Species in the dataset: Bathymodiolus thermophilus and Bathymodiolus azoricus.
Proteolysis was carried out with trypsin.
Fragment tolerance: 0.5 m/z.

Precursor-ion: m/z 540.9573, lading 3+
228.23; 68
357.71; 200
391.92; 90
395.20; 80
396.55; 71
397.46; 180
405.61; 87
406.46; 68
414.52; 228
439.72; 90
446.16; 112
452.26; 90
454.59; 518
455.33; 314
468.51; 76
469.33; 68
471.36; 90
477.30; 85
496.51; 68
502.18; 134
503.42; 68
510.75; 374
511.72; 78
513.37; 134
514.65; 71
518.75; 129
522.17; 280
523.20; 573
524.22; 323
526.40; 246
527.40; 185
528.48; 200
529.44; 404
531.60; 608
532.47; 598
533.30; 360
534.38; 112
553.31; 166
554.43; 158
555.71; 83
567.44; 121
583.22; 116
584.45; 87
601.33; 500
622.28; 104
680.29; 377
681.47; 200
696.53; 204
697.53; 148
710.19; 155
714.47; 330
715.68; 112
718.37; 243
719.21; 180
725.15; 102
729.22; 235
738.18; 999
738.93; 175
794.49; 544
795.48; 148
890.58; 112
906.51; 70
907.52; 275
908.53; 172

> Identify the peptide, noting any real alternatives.
GQSSQIILNFSEAVK
Chance of being right: 0.99

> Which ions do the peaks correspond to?
ion	m/z
b14++	738.18
y7	794.49
y8++	454.59
b6	601.33
y6	680.29
y9++	510.75
y5	533.30
b7	714.47
y8	907.52
y13++	718.37
b8++	414.52
b7++	357.71
y6 iso1	681.47
y8 iso1	908.53
y7 iso1	795.48
y10++	567.44
y5 iso1	534.38
b9++	471.36
y2-H2O	228.23